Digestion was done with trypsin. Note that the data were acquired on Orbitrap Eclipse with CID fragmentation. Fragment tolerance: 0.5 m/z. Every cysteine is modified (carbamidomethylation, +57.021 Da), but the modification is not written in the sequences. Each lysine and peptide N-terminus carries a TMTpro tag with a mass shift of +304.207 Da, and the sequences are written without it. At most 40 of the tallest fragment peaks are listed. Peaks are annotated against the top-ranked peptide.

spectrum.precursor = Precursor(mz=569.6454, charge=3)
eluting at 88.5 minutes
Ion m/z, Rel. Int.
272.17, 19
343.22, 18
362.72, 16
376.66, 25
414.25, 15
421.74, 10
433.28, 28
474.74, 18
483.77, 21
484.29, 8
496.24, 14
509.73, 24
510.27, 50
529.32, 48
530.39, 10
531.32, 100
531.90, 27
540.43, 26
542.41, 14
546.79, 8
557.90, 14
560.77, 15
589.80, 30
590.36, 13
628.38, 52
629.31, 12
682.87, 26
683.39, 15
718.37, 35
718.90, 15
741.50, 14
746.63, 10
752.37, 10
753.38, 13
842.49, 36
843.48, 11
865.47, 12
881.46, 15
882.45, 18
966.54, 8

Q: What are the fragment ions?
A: y2 at 272.17; y3 at 343.22; y4 at 414.25; y8 2+ at 421.74; y5 at 529.32; y5 M+1 at 530.39; b6-H2O 2+ at 531.32; b6 2+ at 540.43; b7 2+ at 589.80; y6 or y11 2+ at 628.38; b9 2+ at 682.87; b10 2+ at 718.37; y7 at 741.50; b3 at 752.37; y8 at 842.49; y8 M+1 at 843.48; b4 at 865.47; b5 at 966.54

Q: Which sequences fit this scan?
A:
  M[+15.9949]NWLTIVDAAPR - confident, 99%

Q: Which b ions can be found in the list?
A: b3, b4, b5, b6, b7, b9 and b10.